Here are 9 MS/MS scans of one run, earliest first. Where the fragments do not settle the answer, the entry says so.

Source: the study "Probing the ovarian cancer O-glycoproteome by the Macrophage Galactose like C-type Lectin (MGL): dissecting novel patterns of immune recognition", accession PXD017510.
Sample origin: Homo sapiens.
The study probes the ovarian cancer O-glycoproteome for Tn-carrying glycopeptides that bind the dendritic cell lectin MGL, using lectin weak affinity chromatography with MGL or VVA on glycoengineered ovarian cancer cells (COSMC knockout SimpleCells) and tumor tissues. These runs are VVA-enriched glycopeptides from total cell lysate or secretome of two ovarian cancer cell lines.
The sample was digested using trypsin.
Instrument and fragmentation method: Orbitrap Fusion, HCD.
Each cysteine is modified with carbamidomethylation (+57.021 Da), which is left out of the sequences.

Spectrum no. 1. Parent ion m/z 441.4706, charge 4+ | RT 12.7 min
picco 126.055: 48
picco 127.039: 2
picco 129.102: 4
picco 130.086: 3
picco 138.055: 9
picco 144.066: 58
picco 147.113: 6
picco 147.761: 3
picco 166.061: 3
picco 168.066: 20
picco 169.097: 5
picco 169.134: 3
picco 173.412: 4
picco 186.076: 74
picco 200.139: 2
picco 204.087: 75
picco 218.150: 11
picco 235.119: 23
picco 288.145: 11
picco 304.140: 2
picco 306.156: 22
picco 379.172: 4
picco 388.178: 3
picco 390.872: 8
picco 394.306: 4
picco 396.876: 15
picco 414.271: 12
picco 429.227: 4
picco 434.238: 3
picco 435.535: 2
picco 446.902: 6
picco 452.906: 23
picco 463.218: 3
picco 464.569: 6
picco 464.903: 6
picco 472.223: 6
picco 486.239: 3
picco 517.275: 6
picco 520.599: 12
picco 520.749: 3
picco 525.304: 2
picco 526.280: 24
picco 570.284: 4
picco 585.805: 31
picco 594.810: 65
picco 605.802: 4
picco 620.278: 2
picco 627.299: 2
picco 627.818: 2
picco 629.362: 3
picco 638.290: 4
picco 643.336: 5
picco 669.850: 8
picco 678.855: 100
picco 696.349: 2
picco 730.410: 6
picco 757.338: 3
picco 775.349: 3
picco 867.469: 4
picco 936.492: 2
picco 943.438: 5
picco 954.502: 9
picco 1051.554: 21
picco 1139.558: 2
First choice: APHPSHTSQPVAK plus O-linked sugar of composition HexNAc2 (+406.159 Da), site not determined [0.90]
Observed mass: 1761.853 Da
Assigned peaks: 129.102 is y1-H2O, 130.086 is y1-NH3, 138.055 is ox HexNAc fragment, 144.066 is ox HexNAc fragment, 147.113 is y1, 168.066 is ox HexNAc-2H2O, 169.097 is b2, 186.076 is ox HexNAc-H2O, 200.139 is y2-H2O, 204.087 is ox HexNAc, 218.150 is y2, 235.119 is internal PH, 288.145 is b3-H2O, 306.156 is b3, 396.876 is y11+++, 414.271 is y4, 429.227 is y12+++, 434.238 is y8++, 452.906 is Y0+++, 463.218 is b9-H2O++, 472.223 is b9++, 517.275 is y10-H2O++, 520.599 is Y1+++, 520.749 is b10++, 525.304 is y5-NH3, 526.280 is y10++, 570.284 is b11++, 585.805 is y11-H2O++, 594.810 is y11++, 605.802 is b12++, 627.299 is b6, 629.362 is y6, 638.290 is internal PSHTSQ, 643.336 is y12++, 678.855 is Y0++, 730.410 is y7, 867.469 is y8, 936.492 is y9-H2O, 943.438 is b9, 954.502 is y9, 1051.554 is y10, 1139.558 is b11

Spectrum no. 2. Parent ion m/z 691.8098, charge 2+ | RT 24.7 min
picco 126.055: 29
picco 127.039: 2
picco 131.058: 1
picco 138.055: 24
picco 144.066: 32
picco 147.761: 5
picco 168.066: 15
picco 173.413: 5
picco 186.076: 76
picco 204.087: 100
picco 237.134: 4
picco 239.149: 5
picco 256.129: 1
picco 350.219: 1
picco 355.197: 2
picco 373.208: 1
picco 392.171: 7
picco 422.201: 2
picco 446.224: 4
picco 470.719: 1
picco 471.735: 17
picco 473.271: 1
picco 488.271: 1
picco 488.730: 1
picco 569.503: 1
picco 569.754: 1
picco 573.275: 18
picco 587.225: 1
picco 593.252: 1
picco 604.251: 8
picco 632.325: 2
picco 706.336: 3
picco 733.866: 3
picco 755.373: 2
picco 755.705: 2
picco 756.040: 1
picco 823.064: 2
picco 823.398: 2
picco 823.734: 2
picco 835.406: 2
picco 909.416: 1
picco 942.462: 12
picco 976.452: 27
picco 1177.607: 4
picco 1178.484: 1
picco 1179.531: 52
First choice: unidentified
Observed mass: 1381.605 Da

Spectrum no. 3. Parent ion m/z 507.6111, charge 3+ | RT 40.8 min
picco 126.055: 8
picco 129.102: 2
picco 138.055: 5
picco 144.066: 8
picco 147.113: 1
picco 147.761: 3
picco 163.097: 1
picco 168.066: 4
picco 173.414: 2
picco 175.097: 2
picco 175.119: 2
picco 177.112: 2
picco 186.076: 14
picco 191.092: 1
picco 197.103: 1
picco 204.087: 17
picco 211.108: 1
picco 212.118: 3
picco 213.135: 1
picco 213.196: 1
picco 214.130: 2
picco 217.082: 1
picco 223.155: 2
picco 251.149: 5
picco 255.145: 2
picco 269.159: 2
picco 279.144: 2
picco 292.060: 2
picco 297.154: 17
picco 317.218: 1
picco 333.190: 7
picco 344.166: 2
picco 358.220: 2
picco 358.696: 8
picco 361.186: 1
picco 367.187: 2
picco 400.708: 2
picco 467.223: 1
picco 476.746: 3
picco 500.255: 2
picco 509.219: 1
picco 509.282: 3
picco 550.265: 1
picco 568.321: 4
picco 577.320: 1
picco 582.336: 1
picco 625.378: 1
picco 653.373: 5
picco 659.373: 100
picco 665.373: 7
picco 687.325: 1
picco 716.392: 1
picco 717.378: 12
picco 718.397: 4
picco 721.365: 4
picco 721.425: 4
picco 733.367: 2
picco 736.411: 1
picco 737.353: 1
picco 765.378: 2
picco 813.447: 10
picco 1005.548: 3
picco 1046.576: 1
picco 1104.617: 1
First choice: GRVPT[Glycan:O-HexNAc1]AAPPAQPR [0.90]
Formula: C65H109N21O21
Share of listed intensity explained: 63%
Bonds covered: 7 of 12
Observed mass: 1519.811 Da
Residues the ladder does not order: G1-R2, P4-A6, P9-Q11
Assigned peaks: 138.055 is ox HexNAc fragment, 144.066 is ox HexNAc fragment, 168.066 is ox HexNAc-2H2O, 175.119 is y1, 186.076 is ox HexNAc-H2O, 197.103 is b2-NH3, 204.087 is ox HexNAc, 214.130 is b2, 255.145 is y2-NH3, 297.154 is internal PAQ, 333.190 is y6++, 568.321 is y5, 582.336 is b6, 625.378 is a7, 653.373 is b7, 659.373 is Y0++, 665.373 is y6, 736.411 is y7, 1005.548 is y10, 1046.576 is b11, 1104.617 is y11

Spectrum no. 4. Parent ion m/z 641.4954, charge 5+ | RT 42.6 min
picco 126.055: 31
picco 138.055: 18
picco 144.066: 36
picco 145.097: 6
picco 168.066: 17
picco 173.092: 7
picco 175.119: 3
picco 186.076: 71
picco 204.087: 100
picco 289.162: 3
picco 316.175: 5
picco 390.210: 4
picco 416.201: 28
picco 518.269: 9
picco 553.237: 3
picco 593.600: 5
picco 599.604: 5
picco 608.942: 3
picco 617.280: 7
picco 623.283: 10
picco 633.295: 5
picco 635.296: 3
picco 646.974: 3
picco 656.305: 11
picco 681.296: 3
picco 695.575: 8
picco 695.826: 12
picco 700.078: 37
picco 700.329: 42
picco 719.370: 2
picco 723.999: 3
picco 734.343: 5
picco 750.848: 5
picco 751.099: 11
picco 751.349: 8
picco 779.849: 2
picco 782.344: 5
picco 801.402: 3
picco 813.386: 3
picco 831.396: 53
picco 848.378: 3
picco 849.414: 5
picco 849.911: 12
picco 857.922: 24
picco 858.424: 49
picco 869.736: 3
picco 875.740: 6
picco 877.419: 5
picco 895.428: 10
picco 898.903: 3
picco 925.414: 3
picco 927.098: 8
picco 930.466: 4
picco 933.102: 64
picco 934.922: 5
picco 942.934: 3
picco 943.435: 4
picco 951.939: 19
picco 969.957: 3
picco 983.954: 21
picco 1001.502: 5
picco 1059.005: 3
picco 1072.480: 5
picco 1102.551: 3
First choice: TAEGGHQTIPGHEQDHTAVPTDQTGGR + O-linked sugar of composition HexNAc2 (+406.159 Da) (site open) [0.90]
Observed mass: 3202.441 Da
Assigned peaks: 138.055 is ox HexNAc fragment, 144.066 is ox HexNAc fragment, 145.097 is a2, 168.066 is ox HexNAc-2H2O, 173.092 is b2, 175.119 is y1, 186.076 is ox HexNAc-H2O, 204.087 is ox HexNAc, 289.162 is y3, 390.210 is y4, 416.201 is y8++, 518.269 is y5, 553.237 is b6, 599.604 is b17+++, 623.283 is b18+++, 633.295 is y6, 656.305 is b19+++, 681.296 is b7, 700.078 is Y0++++, 700.329 is Y0++++ isotope, 734.343 is y7, 750.848 is Y1++++, 751.099 is Y1++++ isotope, 751.349 is Y1++++ 2nd isotope, 779.849 is b15++, 782.344 is b8, 813.386 is y8-H2O, 831.396 is y8, 848.378 is b16++, 875.740 is y25+++, 877.419 is b9-H2O, 895.428 is b9, 898.903 is b17++, 925.414 is b18-H2O++, 930.466 is y9, 933.102 is Y0+++, 942.934 is y18-H2O++, 943.435 is y18-H2O++ isotope, 951.939 is y18++, 983.954 is b19++, 1001.502 is y10, 1059.005 is y20++, 1102.551 is y11

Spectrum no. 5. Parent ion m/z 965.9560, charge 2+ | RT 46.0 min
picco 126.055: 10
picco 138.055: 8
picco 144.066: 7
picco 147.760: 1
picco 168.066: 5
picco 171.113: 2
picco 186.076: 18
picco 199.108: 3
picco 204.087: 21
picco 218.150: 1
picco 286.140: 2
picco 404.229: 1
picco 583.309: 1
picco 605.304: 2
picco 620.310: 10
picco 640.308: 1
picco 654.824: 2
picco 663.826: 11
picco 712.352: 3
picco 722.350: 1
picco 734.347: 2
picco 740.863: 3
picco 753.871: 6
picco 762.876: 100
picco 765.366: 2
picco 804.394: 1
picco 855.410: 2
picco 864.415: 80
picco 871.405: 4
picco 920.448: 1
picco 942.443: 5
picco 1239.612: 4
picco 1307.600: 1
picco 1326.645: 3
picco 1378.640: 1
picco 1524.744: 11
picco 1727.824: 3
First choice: TPSPTVAHESNWAK plus O-linked sugar of composition HexNAc2 (+406.159 Da), site not determined [0.90]
Observed mass: 1929.897 Da
Assigned peaks: 138.055 is ox HexNAc fragment, 144.066 is ox HexNAc fragment, 168.066 is ox HexNAc-2H2O, 171.113 is a2, 186.076 is ox HexNAc-H2O, 199.108 is b2, 204.087 is ox HexNAc, 218.150 is y2, 286.140 is b3, 404.229 is y3, 583.309 is b6, 605.304 is y5, 620.310 is y11++, 654.824 is y12-H2O++, 663.826 is y12++, 712.352 is y13++, 734.347 is y6, 762.876 is Y0++, 864.415 is Y1++, 871.405 is y7, 920.448 is b9, 942.443 is y8, 1239.612 is y11, 1307.600 is b12, 1326.645 is y12, 1378.640 is b13, 1524.744 is Y0, 1727.824 is Y1

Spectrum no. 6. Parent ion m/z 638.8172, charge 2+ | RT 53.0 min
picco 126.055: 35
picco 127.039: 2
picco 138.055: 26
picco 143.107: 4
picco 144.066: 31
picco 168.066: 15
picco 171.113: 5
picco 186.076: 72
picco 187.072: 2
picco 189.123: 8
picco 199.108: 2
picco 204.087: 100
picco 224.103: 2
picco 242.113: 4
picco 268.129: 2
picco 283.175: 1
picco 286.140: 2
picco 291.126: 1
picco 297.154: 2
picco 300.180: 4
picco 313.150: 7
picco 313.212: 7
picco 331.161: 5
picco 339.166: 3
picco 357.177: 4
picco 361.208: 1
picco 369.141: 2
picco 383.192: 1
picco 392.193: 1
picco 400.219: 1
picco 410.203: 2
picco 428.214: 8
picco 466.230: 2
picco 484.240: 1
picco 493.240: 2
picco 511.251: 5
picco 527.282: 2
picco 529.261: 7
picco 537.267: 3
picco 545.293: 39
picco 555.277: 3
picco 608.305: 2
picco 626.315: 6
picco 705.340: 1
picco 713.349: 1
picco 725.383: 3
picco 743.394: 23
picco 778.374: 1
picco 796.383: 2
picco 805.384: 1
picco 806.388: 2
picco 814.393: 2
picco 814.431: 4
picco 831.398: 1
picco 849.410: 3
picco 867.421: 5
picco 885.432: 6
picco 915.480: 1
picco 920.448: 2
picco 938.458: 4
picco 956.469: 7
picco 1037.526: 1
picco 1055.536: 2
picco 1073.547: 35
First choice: ASTAPTPSTAAV with O-linked sugar of composition HexNAc1 (+203.079 Da); the site is not settled [0.90]
Observed mass: 1275.620 Da
Assigned peaks: 138.055 is ox HexNAc fragment, 144.066 is ox HexNAc fragment, 168.066 is ox HexNAc-2H2O, 171.113 is y2-H2O, 186.076 is ox HexNAc-H2O, 189.123 is y2, 199.108 is internal PT, 204.087 is ox HexNAc, 242.113 is b3-H2O, 268.129 is internal TPS-H2O, 286.140 is internal TPS, 313.150 is b4-H2O, 331.161 is b4, 357.177 is internal STAP, 361.208 is y4, 383.192 is internal PTPS, 400.219 is a5, 410.203 is b5-H2O, 428.214 is b5, 484.240 is internal PTPST, 511.251 is b6-H2O, 527.282 is y6-H2O, 529.261 is b6, 545.293 is y6, 555.277 is internal PTPSTA, 608.305 is b7-H2O, 626.315 is b7, 713.349 is b8, 725.383 is y8-H2O, 743.394 is y8, 796.383 is b9-H2O, 814.393 is b9, 814.431 is y9, 867.421 is b10-H2O, 885.432 is b10, 915.480 is y10, 938.458 is b11-H2O, 956.469 is b11, 1073.547 is Y0

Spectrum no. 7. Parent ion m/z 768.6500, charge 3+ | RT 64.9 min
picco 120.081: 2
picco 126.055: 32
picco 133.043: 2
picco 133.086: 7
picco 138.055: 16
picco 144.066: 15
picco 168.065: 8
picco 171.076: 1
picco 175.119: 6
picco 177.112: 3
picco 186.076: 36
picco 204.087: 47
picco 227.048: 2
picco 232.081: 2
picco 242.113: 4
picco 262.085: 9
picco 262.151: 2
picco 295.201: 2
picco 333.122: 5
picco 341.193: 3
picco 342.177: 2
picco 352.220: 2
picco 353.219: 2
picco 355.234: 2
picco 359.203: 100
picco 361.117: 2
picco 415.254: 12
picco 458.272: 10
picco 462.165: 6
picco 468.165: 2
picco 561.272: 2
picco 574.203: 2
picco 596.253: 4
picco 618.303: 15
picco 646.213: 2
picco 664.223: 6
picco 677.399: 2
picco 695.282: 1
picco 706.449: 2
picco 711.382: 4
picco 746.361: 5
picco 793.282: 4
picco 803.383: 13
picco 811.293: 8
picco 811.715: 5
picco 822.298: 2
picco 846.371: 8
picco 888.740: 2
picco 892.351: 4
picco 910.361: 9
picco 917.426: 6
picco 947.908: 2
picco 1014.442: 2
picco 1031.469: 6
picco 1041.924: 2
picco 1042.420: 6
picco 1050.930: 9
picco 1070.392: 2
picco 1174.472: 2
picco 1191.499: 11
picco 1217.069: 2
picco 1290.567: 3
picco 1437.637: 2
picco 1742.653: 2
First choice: TCAESDFVCNNGQCVPSR, carrying O-linked sugar of composition HexNAc1 (+203.079 Da) at an undetermined site [0.90]
Observed mass: 2302.928 Da
Assigned peaks: 120.081 is imm. F, 133.043 is imm. C(cam), 138.055 is ox HexNAc fragment, 144.066 is ox HexNAc fragment, 168.065 is ox HexNAc-2H2O, 175.119 is y1, 186.076 is ox HexNAc-H2O, 204.087 is ox HexNAc, 262.085 is b2, 262.151 is y2, 333.122 is b3, 341.193 is y3-H2O, 342.177 is y3-NH3, 359.203 is y3, 361.117 is internal CAE, 458.272 is y4, 462.165 is b4, 596.253 is y10++, 618.303 is y5, 646.213 is b6-H2O, 664.223 is b6, 746.361 is y6, 793.282 is b7-H2O, 803.383 is y7, 811.293 is b7, 892.351 is b8-H2O, 910.361 is b8, 917.426 is y8, 1014.442 is y9-NH3, 1031.469 is y9, 1050.930 is Y0++, 1070.392 is b9, 1174.472 is y10-NH3, 1191.499 is y10, 1290.567 is y11, 1437.637 is y12, 1742.653 is b15

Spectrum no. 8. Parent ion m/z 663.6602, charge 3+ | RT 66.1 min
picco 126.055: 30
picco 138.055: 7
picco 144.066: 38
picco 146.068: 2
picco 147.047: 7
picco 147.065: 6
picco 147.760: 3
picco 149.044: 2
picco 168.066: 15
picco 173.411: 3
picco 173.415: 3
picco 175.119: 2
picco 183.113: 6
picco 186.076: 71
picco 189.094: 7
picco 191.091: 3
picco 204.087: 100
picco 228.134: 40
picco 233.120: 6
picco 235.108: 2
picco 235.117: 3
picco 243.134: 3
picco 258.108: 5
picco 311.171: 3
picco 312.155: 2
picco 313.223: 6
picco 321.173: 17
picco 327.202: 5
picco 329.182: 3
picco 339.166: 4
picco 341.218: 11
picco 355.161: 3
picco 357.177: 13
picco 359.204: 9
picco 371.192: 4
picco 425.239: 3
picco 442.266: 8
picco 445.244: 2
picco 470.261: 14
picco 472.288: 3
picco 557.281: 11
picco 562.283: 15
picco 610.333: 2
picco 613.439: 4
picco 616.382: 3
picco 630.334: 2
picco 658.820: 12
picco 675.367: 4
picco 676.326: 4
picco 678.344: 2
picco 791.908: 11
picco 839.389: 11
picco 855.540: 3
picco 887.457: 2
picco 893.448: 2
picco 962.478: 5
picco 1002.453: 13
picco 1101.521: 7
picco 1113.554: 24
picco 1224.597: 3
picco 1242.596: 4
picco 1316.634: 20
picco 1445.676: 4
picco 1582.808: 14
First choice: GAVIEPEQGTELPSR plus O-linked sugar of composition HexNAc2 (+406.159 Da), site not determined [0.90]
Observed mass: 1987.959 Da
Assigned peaks: 138.055 is ox HexNAc fragment, 144.066 is ox HexNAc fragment, 168.066 is ox HexNAc-2H2O, 175.119 is y1, 186.076 is ox HexNAc-H2O, 204.087 is ox HexNAc, 228.134 is b3, 243.134 is internal IE, 258.108 is internal EQ, 313.223 is a4, 341.218 is b4, 355.161 is internal PEQ, 359.204 is y3, 442.266 is a5, 470.261 is b5, 472.288 is y4, 557.281 is y10++, 678.344 is y12++, 791.908 is Y0++, 887.457 is y8, 893.448 is Y1++, 1113.554 is y10, 1242.596 is y11, 1582.808 is Y0

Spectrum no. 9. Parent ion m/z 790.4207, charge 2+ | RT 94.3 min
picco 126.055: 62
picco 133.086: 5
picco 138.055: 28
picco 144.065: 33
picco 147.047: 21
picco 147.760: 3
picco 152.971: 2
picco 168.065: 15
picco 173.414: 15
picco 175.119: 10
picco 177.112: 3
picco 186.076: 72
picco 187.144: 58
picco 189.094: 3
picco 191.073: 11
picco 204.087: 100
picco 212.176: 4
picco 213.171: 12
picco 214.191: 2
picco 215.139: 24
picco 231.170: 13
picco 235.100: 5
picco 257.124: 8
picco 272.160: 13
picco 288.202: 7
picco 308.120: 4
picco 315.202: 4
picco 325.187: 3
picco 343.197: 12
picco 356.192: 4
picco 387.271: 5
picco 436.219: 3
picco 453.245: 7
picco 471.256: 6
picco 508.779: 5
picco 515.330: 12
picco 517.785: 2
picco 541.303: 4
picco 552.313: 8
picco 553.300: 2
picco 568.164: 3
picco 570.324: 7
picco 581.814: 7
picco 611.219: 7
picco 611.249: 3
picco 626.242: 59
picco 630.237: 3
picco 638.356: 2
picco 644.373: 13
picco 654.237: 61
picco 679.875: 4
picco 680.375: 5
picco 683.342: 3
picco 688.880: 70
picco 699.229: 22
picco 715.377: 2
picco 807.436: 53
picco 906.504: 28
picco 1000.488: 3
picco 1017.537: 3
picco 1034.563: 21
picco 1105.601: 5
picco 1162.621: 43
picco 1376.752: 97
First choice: T[Glycan:O-HexNAc1]IGAQVYEQVLR [0.90]
Formula: C69H114N18O24
Share of listed intensity explained: 70%
Bonds covered: 11 of 11
Observed mass: 1578.827 Da
Residues the ladder does not order: none
Assigned peaks: 138.055 is ox HexNAc fragment, 144.065 is ox HexNAc fragment, 168.065 is ox HexNAc-2H2O, 175.119 is y1, 186.076 is ox HexNAc-H2O, 187.144 is a2, 204.087 is ox HexNAc, 215.139 is b2, 257.124 is internal GAQ, 272.160 is b3, 288.202 is y2, 315.202 is a4, 325.187 is b4-H2O, 343.197 is b4, 356.192 is internal GAQV, 387.271 is y3, 453.245 is b5-H2O, 471.256 is b5, 508.779 is y8-H2O++, 515.330 is y4, 517.785 is y8++, 552.313 is b6-H2O, 553.300 is y9++, 570.324 is b6, 581.814 is y10++, 638.356 is y11++, 644.373 is y5, 688.880 is Y0++, 715.377 is b7-H2O, 807.436 is y6, 906.504 is y7, 1017.537 is y8-NH3, 1034.563 is y8, 1105.601 is y9, 1162.621 is y10, 1376.752 is Y0